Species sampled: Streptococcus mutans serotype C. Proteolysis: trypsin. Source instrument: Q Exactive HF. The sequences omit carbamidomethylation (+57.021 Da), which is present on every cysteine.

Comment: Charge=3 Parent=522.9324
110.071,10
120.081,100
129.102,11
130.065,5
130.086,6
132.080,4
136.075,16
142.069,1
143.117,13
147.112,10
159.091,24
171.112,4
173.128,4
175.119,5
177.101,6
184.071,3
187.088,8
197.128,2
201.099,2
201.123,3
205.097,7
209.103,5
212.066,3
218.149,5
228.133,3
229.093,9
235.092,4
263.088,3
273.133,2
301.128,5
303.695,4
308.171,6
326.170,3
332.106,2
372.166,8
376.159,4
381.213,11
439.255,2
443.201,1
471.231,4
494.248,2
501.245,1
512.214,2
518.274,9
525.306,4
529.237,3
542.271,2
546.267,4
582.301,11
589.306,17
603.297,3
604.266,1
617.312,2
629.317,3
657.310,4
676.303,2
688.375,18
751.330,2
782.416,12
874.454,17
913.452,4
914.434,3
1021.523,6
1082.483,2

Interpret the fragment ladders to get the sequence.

Precursor neutral mass is 1565.775 Da (m/z 522.9324, charge state 3+).

From the C-terminus, the y series, with water plus one proton (19.018) as its origin:
y1 147.112: +128.094 = K
y2 218.149: +71.037 = A
y3 381.213: +163.064 = Y
y4 518.274: +137.061 = H
y5 589.306: +71.032 = A
y6 688.375: +99.069 = V
y7 874.454: +186.079 = W
y8 1021.523: +147.069 = F
Between the last y ion and the whole peptide (MH+): 545.26 = a gap that this step does not resolve

Stepping through the b ions from the N-terminus, beginning from a proton (1.007):
b2 205.097: +204.090 = a gap that could be F + G
b? 546.267: +341.170 = a gap that this step does not resolve

Sequence with mass gaps: <gap 204.090><gap 341.170>FWVAHYAK.

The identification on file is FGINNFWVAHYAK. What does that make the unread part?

204.090: FG, 204.090 by calculation
341.170: INN, 341.170 by calculation
Peptide mass: 1565.778 Da (calculated).

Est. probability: 0.99
Fragment ions:
mz,ion
110.071,imm H
120.081,imm F
129.102,y1-H2O
130.086,y1-NH3
136.075,imm Y
143.117,internal-GI-CO
147.112,y1
159.091,imm W
171.112,internal-GI
177.101,a2
187.088,b2-H2O
201.099,internal-NN-CO
201.123,y2-NH3
205.097,b2
209.103,internal-AH
218.149,y2
228.133,internal-IN
229.093,internal-NN
273.133,internal-HY-CO
301.128,internal-HY
308.171,internal-VAH
372.166,internal-AHY
376.159,internal-NNF
381.213,y3
443.201,internal-AHYA
471.231,internal-VAHY
494.248,internal-WVAH
501.245,y4-NH3
518.274,y4
529.237,b5-NH3
546.267,b5
589.306,y5
676.303,b6-NH3
688.375,y6
874.454,y7
1021.523,y8